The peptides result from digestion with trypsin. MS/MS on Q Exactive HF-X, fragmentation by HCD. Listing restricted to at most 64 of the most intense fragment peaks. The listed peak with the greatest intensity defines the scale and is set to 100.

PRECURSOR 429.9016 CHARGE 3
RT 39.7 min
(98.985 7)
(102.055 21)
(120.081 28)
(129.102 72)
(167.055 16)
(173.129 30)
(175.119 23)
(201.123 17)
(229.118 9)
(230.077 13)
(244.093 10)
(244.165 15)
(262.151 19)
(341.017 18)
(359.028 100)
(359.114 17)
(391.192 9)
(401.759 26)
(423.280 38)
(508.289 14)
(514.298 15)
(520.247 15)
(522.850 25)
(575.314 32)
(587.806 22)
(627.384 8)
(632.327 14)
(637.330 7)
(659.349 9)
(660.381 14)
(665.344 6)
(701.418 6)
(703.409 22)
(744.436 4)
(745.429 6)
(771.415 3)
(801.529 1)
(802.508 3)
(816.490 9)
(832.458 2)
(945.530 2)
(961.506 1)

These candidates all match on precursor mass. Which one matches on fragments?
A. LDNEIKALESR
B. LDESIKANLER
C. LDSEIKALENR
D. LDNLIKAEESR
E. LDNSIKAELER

The answer is LDNEIKALESR, option A. b and y ions matched in the spectrum: 9 for A, 3 for B, 3 for C, 7 for D and 5 for E.

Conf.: 99%
Annotated peaks:
| m/z | ion |
|---|---|
| 575.314 | y5 |
| 175.119 | y1 |
| 703.409 | y6 |
| 587.806 | y10^2 |
| 102.055 | imm E |
| 262.151 | y2 |
| 201.123 | a2 |
| 816.490 | y7 |
| 229.118 | b2 |
| 391.192 | y3 |
| 945.530 | y8 |